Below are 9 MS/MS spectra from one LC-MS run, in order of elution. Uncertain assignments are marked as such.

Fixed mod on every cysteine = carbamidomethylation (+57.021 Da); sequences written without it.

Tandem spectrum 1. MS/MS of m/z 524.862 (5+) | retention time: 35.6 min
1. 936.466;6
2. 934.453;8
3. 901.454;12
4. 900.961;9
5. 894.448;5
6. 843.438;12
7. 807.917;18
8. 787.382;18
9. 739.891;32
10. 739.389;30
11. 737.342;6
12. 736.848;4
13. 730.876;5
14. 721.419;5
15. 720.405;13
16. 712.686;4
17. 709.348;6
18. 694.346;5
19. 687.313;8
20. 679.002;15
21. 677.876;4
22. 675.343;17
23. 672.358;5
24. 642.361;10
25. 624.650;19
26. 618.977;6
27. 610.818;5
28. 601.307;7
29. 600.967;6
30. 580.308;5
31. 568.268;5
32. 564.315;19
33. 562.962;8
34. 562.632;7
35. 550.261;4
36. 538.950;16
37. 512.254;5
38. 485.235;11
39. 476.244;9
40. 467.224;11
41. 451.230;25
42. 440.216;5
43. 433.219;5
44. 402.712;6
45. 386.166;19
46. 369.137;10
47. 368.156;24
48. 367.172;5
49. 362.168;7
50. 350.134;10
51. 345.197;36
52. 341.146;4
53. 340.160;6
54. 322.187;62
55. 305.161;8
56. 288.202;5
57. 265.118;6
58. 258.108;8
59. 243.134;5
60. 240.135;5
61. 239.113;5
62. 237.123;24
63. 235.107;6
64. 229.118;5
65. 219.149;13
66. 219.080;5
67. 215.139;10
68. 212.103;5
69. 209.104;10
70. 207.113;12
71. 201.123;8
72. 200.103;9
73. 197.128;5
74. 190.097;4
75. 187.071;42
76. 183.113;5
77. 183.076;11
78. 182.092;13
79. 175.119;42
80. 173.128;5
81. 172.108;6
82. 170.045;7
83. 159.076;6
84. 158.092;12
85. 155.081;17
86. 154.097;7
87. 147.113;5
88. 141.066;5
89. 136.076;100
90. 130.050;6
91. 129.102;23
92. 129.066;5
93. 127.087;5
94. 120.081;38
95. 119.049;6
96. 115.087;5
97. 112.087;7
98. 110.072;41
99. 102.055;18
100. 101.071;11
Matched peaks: y1 +R (175.119); y2 +F (322.187); y3 +E (451.230); y4 +I (564.315); y6 +GV (720.405); y10++ (610.818); y11++ +E (675.343); y12++ +K (739.389); y13++ +H (807.917); y13+++ (538.950); y14++ +A (843.438); y14+++ (562.632); y15++ +D (900.961); y15+++ (600.967); y16++ +A (936.466); y16+++ (624.650); y17+++ +Y (679.002); y18+++ +T (712.686); b2 +QA (200.103); b4 +GE (386.166); b5 +V (485.235); y1-NH3 (158.092); y2-NH3 (305.161); y3-H2O (433.219); y12-NH3++ (730.876); b2-H2O (182.092); b2-NH3 (183.076); b3-H2O (239.113); b4-H2O (368.156); b4-NH3 (369.137); b5-H2O (467.224); b6-H2O (568.268); a1 (101.071); a2 (172.108); AG internal (129.066); GE-CO internal (159.076); VT-CO internal (173.128); VT-H2O internal (183.113); GE internal (187.071); VT internal (201.123); YA-CO internal (207.113); AH internal (209.104); IE-CO internal (215.139); EV internal (229.118); YA internal (235.107); TY-CO internal (237.123); IE internal (243.134); AGE internal (258.108); TY internal (265.118); YAD internal (350.134); Imm-E (102.055); Imm-H (110.072); Imm-R-NH3 (112.087); Imm-F (120.081); Imm-Y (136.076); y14+++ iso1 (562.962); y15+++ iso1 (601.307); y12++ iso1 (739.891)
Interpretation: QAGEVTYADAHKERTNEGVIEFR
Confidence: secure, 99%
Modified residues: none; Species: Homo sapiens

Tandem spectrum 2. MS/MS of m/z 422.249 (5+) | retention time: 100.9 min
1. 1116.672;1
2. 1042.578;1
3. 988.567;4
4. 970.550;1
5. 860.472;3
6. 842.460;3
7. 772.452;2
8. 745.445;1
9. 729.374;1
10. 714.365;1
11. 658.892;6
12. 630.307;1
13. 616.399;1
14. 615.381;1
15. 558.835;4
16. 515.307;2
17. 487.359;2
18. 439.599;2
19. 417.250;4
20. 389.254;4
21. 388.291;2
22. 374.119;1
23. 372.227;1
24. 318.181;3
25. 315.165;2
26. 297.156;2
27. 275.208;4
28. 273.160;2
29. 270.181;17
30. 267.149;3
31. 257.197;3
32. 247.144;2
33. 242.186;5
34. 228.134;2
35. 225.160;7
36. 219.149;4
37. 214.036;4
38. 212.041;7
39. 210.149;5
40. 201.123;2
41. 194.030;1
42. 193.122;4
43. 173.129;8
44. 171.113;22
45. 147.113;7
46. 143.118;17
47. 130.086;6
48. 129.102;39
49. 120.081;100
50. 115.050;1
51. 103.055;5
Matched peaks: y1 +K (147.113); y2 +K (275.208); y3 +L (388.291); y4 +V (487.359); y5 +E (616.399); y6 +E (745.445); y7 +D (860.472); y8 +K (988.567); y9 +K (1116.672); y9++ (558.835); y10++ +I (615.381); y11++ +S (658.892); y11+++ (439.599); y14++ +GGL (772.452); y14+++ (515.307); b2 +VA (171.113); b3 +V (270.181); b4 +F (417.250); y1-H2O (129.102); y1-NH3 (130.086); y2-H2O (257.197); y7-H2O (842.460); y8-H2O (970.550); a2 (143.118); a3 (242.186); a4 (389.254); GG internal (115.050); LS-CO internal (173.129); LS internal (201.123); VF-CO internal (219.149); GGL internal (228.134); VF internal (247.144); GGLS internal (315.165); AVF internal (318.181); KKD internal (372.227); DEE internal (374.119); Imm-F (120.081)
Interpretation: VAVFFGGLSIKKDEEVLKK
Confidence: secure, 99%
Modified residues: none; Species: Homo sapiens

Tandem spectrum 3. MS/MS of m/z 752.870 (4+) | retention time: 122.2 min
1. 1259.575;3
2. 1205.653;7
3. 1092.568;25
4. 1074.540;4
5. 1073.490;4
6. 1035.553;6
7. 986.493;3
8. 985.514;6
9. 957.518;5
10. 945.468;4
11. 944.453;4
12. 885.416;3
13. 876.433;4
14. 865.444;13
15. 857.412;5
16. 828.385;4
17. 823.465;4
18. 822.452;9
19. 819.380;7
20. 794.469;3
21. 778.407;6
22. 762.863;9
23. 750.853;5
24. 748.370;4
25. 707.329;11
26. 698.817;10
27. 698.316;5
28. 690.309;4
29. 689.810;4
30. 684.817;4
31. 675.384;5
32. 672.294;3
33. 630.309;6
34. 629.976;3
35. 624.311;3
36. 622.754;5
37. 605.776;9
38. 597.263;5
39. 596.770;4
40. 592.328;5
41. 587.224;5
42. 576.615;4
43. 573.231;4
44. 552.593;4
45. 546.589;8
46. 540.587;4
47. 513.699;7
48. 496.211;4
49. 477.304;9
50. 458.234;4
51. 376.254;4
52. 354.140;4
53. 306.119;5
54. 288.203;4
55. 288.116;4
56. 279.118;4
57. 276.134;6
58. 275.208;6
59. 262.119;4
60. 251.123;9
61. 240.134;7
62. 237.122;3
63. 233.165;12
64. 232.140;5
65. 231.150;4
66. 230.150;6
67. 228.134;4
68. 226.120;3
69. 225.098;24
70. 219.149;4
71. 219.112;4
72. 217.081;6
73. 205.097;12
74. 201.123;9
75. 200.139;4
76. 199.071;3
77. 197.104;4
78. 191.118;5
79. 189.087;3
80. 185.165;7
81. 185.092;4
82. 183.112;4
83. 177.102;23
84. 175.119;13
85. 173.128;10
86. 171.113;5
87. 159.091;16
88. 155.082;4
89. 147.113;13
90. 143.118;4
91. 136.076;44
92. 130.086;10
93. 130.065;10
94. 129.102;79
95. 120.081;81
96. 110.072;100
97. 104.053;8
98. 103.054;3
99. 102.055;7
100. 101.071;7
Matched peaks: y1 +K (147.113); y2 +K (275.208); y3 +T (376.254); y4 +T (477.304); y5 +D (592.328); y6 +W (778.407); y7 +S (865.444); y9 +GL (1035.553); y10 +G (1092.568); y11 +I (1205.653); b2 +HS (225.098); b3 +E (354.140); b5 +AA (496.211); b6 +T (597.263); b11++ (605.776); b12++ +W (698.817); b13++ +K (762.863); b14++ +M (828.385); b14+++ (552.593); y1-H2O (129.102); y1-NH3 (130.086); y4-H2O++ (230.150); b11-H2O++ (596.770); b12-H2O++ (689.810); b12-NH3++ (690.309); b14-H2O++ (819.380); a2 (197.104); p-NH3++++ (748.370); IG-CO internal (143.118); IG internal (171.113); LS-CO internal (173.128); LS-H2O internal (183.112); SE-CO internal (189.087); SE-H2O internal (199.071); LS internal (201.123); SE internal (217.081); IGG internal (228.134); MF-CO internal (251.123); MF internal (279.118); Imm-Q (101.071); Imm-E (102.055); Imm-M (104.053); Imm-H (110.072); Imm-F (120.081); Imm-W (159.091)
Interpretation: HSEAATAQREEWKMFIGGLSWDTTKK selected as M+1
Confidence: probable, 90%
Modified residues: none; Species: Homo sapiens

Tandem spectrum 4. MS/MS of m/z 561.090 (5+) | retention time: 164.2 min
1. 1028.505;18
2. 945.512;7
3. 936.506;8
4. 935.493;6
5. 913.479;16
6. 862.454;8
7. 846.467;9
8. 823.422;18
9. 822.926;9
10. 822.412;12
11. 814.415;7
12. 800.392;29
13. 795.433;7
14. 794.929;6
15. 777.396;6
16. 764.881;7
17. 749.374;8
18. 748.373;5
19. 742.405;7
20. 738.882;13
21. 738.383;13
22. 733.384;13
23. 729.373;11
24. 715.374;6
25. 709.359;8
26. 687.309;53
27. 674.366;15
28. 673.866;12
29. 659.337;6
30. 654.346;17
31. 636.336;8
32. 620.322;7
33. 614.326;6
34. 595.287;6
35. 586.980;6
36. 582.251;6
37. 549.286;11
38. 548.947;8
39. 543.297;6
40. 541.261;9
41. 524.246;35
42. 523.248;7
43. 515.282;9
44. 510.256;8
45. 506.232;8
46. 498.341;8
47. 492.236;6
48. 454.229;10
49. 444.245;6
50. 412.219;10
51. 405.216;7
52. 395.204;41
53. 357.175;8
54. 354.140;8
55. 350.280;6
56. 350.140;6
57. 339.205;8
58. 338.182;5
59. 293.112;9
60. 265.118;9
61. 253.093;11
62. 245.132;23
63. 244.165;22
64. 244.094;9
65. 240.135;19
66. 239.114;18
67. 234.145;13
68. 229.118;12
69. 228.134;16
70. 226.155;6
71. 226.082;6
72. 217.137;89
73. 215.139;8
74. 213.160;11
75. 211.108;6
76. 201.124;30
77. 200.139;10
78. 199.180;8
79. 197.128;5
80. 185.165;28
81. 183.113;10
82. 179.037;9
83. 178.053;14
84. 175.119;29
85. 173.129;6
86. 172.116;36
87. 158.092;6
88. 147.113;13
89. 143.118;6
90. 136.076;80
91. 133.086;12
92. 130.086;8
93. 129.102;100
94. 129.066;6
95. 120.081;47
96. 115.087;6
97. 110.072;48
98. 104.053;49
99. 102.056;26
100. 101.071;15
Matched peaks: y1 +R (175.119); y2 +Y (338.182); y3 +G (395.204); y4 +E (524.246); y5 +Y (687.309); y6 +L (800.392); y7 +L (913.479); y8 +D (1028.505); y19+++ (777.396); b2 +ML (245.132); y1-NH3 (158.092); y4-H2O (506.232); a2 (217.137); THD internal (354.140); LQD internal (357.175); Imm-Q (101.071); Imm-E (102.056); Imm-M (104.053); Imm-H (110.072); Imm-Y (136.076)
Interpretation: MLVQTHLQDLKEVTHDLLYEGYR
Confidence: probable, 90%
Modified residues: none; Species: Homo sapiens

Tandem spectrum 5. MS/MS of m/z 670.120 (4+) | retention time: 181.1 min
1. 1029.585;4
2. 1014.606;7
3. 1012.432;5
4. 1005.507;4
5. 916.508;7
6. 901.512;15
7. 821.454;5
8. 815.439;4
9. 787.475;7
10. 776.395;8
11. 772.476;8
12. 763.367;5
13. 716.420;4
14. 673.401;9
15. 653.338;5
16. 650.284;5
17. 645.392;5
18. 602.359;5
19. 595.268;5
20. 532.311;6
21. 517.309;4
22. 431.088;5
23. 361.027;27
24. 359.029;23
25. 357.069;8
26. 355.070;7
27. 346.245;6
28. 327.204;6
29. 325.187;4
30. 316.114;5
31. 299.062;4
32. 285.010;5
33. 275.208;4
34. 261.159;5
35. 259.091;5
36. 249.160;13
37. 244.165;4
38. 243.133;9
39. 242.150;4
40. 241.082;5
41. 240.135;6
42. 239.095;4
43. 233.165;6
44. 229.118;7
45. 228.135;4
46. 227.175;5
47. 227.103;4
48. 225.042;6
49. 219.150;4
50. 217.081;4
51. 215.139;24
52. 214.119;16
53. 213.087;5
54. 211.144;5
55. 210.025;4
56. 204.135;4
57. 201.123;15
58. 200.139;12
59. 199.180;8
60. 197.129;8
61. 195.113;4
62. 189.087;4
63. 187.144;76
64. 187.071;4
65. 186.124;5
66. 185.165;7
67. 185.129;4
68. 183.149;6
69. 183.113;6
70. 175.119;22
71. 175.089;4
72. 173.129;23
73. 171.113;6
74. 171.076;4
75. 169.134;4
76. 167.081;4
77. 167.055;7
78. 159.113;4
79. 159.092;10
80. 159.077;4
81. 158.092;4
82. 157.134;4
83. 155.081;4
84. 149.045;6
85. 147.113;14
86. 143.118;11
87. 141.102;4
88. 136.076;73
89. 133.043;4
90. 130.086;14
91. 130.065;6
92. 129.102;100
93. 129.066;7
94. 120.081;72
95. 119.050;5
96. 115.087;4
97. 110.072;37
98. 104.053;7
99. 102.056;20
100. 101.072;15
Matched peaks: y1 +K (147.113); y2 +K (275.208); y3 +A (346.245); y5 +GE (532.311); y6 +L (645.392); y9 +EAA (916.508); y10 +L (1029.585); b2 +TL (215.139); y1-H2O (129.102); y1-NH3 (130.086); b2-H2O (197.129); a2 (187.144); ALG internal (242.150); EGE internal (316.114); Imm-E (102.056); Imm-H (110.072)
Interpretation: TLEGELHDLRGQ(+0.98)VAKLEAALGEAKK
Confidence: uncertain, 55%
Next best: TLEGELHDLRGQVAKLEAALGEAKK selected as M+1 - outside chance, 35%
Deamidation and a 13C precursor both add about 1 Da.
Species: Homo sapiens

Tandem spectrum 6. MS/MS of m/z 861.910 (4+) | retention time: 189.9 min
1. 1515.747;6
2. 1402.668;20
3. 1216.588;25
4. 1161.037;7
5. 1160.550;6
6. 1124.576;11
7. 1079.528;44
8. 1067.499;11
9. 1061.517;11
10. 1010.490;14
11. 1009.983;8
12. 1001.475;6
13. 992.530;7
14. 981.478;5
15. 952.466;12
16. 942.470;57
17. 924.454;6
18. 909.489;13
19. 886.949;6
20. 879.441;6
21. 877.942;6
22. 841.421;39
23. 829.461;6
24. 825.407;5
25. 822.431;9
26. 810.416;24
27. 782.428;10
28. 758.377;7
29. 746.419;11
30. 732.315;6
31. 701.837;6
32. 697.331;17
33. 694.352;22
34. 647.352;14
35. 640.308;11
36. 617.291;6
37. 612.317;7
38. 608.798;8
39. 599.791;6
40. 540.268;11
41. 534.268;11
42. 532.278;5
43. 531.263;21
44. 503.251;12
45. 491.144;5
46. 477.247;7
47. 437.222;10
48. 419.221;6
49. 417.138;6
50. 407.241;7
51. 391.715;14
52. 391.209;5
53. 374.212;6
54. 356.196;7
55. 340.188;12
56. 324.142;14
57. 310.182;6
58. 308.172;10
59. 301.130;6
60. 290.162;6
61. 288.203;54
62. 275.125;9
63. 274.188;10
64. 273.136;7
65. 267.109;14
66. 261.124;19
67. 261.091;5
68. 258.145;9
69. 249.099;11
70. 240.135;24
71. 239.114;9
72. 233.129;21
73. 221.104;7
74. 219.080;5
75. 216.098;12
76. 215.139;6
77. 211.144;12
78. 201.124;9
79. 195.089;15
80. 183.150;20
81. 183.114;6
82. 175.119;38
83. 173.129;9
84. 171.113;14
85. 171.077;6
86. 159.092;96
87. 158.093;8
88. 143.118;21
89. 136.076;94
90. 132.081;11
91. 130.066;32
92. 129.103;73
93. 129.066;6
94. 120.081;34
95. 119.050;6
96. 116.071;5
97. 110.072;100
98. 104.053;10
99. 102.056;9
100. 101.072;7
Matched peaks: y1 +R (175.119); y2 +L (288.203); y5 +YNE (694.352); y6 +F (841.421); y7 +T (942.470); y8 +H (1079.528); y8++ (540.268); y9 +H (1216.588); y9++ (608.798); y10 +W (1402.668); y10++ (701.837); y11 +I (1515.747); y11++ (758.377); y12++ +K (822.431); y13++ +E (886.949); y14++ +M (952.466); y15++ +D (1009.983); y16++ +D (1067.499); b2 +YP (261.124); b3 +I (374.212); b4 +E (503.251); b5 +H (640.308); b6 +G (697.331); b7 +I (810.416); b8 +V (909.489); b10 +TN (1124.576); y1-NH3 (158.093); y7-H2O (924.454); y8-H2O (1061.517); y8-H2O++ (531.263); y9-H2O++ (599.791); y13-H2O++ (877.942); y15-NH3++ (1001.475); b3-H2O (356.196); b9-H2O (992.530); a2 (233.129); a5 (612.317); GI-CO internal (143.118); GI internal (171.113); VT-CO internal (173.129); VT-H2O internal (183.114); PI-CO internal (183.150); HG internal (195.089); VT internal (201.124); PI internal (211.144); TN internal (216.098); HT-H2O internal (221.104); HT internal (239.114); EK-H2O internal (240.135); EH-H2O internal (249.099); EK internal (258.145); ME internal (261.091); EH internal (267.109); NW-CO internal (273.136); HH internal (275.125); NW internal (301.130); HGI internal (308.172); PIE internal (340.188); HGIV internal (407.241); WDD internal (417.138); PIEH internal (477.247); DDME internal (491.144); PIEHG internal (534.268); PIEHGI internal (647.352); Imm-E (102.056); Imm-M (104.053); Imm-H (110.072); Imm-F (120.081); Imm-Y (136.076); Imm-W (159.092); y15++ iso1 (1010.490)
Interpretation: YPIEHGIVTNWDDMEKIWHHTFYNELR selected as M+1
Confidence: favoured, 70%
Next best: YPIEHGIVTN(+0.98)WDDMEKIWHHTFYNELR - outside chance, 20%
Deamidation and a 13C precursor both add about 1 Da.

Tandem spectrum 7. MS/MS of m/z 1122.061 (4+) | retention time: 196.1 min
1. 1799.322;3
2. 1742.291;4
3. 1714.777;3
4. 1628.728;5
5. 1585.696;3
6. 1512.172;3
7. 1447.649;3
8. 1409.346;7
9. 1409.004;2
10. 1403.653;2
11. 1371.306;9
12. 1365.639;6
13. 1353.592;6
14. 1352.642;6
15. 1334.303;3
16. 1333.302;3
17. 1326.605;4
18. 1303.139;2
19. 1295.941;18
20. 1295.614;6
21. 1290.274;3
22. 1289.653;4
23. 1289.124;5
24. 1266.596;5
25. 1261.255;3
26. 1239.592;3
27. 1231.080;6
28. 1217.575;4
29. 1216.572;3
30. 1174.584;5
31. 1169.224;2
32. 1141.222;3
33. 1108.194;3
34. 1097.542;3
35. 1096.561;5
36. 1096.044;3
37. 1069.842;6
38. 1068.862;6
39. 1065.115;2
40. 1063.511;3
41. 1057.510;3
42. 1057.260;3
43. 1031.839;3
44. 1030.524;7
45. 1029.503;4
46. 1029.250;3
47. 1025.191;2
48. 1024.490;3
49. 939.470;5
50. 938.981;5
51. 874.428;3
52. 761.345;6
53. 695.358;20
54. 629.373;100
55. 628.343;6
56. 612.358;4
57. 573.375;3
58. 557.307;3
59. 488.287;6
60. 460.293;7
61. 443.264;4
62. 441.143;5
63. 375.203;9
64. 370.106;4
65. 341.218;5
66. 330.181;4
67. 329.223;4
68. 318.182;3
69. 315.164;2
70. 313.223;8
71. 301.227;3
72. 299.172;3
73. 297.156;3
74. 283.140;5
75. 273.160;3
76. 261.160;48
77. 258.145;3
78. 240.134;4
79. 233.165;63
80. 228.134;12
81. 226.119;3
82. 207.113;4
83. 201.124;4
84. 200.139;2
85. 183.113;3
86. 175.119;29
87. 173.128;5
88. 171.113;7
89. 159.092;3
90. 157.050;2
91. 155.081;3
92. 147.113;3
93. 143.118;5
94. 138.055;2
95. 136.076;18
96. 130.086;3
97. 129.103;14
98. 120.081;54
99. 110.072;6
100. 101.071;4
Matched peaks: y1 +R (175.119); y5 (629.373); y11++ (695.358); y16++ (938.981); y18++ +KW (1096.044); y25+++ (1030.524); y26+++ +D (1068.862); y29+++ +TTD (1174.584); y30+++ +E (1217.575); y31+++ +F (1266.596); y32+++ +S (1295.614); y33+++ +L (1333.302); y35+++ +GG (1371.306); y36+++ +I (1409.004); b2 +LF (261.160); b5 +IGG (488.287); y4-NH3++ (258.145); y5-NH3 (612.358); a2 (233.165); a5 (460.293); IG-CO internal (143.118); IG internal (171.113); LS-CO internal (173.128); LS-H2O internal (183.113); LS internal (201.124); PQ internal (226.119); IGG internal (228.134); GGLS internal (315.164); FIG internal (318.182); IGGL internal (341.218); FIGG internal (375.203); Imm-Q (101.071); Imm-H (110.072); Imm-F (120.081); Imm-W (159.092); y32+++ iso1 (1295.941); y36+++ iso1 (1409.346)
Interpretation: LFIGGLSFETTDDSLREHFEKWGTLTDCVVMRDPQTKR
Confidence: probable, 90%
Modified residues: only the fixed ones; Species: Homo sapiens

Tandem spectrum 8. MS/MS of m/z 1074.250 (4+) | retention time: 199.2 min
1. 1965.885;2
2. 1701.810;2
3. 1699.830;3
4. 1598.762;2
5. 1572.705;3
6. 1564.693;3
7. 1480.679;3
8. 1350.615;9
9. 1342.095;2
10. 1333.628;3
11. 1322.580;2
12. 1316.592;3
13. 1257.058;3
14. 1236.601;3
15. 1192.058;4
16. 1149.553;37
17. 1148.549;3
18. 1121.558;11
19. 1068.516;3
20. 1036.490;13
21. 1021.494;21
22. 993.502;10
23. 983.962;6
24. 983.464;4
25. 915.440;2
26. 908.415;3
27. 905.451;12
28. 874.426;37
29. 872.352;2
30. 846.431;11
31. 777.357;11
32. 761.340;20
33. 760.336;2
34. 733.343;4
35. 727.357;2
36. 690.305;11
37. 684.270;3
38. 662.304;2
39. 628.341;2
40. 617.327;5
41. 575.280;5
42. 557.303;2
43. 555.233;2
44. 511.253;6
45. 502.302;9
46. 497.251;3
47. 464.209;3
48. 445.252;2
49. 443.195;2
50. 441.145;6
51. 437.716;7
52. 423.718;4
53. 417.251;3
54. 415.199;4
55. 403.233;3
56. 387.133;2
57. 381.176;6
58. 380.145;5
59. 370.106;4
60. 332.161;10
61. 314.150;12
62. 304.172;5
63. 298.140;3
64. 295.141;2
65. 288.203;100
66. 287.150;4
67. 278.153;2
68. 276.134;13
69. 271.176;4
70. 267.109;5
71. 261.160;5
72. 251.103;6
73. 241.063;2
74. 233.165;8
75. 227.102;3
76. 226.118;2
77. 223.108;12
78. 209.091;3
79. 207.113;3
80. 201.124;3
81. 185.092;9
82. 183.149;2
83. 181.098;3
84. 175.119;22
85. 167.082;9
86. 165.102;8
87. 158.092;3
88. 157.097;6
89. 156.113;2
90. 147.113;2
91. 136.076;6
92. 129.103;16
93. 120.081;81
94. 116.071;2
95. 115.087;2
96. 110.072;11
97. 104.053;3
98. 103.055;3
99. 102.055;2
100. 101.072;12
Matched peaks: y1 +R (175.119); y2 +I (288.203); y3 +D (403.233); y4 +V (502.302); y5 +D (617.327); y6 +C (777.357); y7 +K (905.451); y8 +M (1036.490); y10 +SI (1236.601); y13 +TFN (1598.762); y14 +T (1699.830); y16++ +HE (983.464); y18++ +GI (1068.516); y20++ +SC (1192.058); y23++ +GME (1350.615); b2 +FR (304.172); b3 +C (464.209); b5 +PE (690.305); b6 +A (761.340); b6++ (381.176); b7 +L (874.426); b7++ (437.716); b8 +F (1021.494); b8++ (511.253); b9 +Q (1149.553); b9++ (575.280); b11 +PS (1333.628); b27++ (1572.705); y1-NH3 (158.092); y2-NH3 (271.176); y6-NH3 (760.336); y23-NH3++ (1342.095); b2-NH3 (287.150); a5 (662.304); a6 (733.343); a7 (846.431); a8 (993.502); a9 (1121.558); PS-CO internal (157.097); PS-H2O internal (167.082); PS internal (185.092); SI internal (201.124); PE-H2O internal (209.091); QP internal (226.118); PE internal (227.102); LF-CO internal (233.165); LF internal (261.160); HE internal (267.109); FQ internal (276.134); PEA internal (298.140); PSF-H2O internal (314.150); PSF internal (332.161); CPE internal (387.133); Imm-Q (101.072); Imm-E (102.055); Imm-M (104.053); Imm-H (110.072); Imm-F (120.081); y16++ iso1 (983.962)
Interpretation: FRCPEALFQPSFLGMESCGIHETTFNSIMKCDVDIR selected as M+1
Confidence: probable, 90%
Modified residues: only the fixed ones

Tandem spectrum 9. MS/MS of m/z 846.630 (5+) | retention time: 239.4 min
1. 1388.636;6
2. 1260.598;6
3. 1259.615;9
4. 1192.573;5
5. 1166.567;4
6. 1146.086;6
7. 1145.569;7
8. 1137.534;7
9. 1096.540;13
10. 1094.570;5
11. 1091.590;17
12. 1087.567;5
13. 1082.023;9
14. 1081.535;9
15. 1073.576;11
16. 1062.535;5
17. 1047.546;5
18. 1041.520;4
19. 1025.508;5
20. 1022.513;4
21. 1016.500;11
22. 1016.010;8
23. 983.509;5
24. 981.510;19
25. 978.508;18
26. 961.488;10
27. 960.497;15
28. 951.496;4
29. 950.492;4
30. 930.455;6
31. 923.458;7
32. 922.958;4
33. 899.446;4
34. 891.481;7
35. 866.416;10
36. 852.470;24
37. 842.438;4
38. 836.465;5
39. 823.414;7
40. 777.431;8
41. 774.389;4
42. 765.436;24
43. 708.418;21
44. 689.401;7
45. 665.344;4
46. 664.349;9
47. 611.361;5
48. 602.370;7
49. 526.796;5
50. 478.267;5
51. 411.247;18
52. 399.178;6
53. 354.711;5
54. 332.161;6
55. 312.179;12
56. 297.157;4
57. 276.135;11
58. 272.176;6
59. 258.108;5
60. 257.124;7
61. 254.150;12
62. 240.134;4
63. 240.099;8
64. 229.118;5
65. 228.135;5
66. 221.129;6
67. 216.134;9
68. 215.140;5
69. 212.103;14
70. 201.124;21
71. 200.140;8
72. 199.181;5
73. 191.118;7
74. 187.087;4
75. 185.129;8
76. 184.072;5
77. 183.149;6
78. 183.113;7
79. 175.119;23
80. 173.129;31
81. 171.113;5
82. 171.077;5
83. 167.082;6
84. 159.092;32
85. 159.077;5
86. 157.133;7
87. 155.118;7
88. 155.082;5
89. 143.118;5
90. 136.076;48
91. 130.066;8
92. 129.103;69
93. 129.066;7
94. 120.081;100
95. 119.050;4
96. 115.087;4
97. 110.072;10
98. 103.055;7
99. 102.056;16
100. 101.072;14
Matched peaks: y1 +R (175.119); y2 +H (312.179); y3 +V (411.247); y5 +SI (611.361); y6 +P (708.418); y6++ (354.711); y7 +G (765.436); y8 +S (852.470); y9 +E (981.510); y10 +D (1096.540); y11 +Y (1259.615); y12 +E (1388.636); y15++ +SKQ (866.416); y16++ +I (922.958); y17++ +W (1016.010); y18++ +M (1081.535); y19++ +Q (1145.569); b4 (478.267); b5 +W (664.349); b6 +I (777.431); b8 +GG (891.481); b9 +S (978.508); b10 +I (1091.590); b9-H2O (960.497); b9-NH3 (961.488); b10-H2O (1073.576); IG-CO internal (143.118); GP internal (155.082); LA-CO internal (157.133); AS internal (159.077); IG internal (171.113); SI-CO internal (173.129); SI-H2O internal (183.113); LA internal (185.129); SI internal (201.124); SK internal (216.134); IGG internal (228.135); QE-H2O internal (240.099); QQ internal (257.124); QE internal (258.108); FQ internal (276.135); Imm-Q (101.072); Imm-E (102.056); Imm-H (110.072); Imm-F (120.081); Imm-Y (136.076); Imm-W (159.092); y16++ iso1 (923.458)
Interpretation: KYSVWIGGSILASLSTFQQMWISKQEYDESGPSIVHR selected as M+1
Confidence: probable, 90%
Modified residues: none

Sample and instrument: organism=Homo sapiens. Conditions of this sample: material: peripheral blood mononuclear cells; treatment: untreated control; extract: nuclear proteins; method: Q Exactive LC-MS/MS. Digestion protease: trypsin. Fragmentation mode: HCD.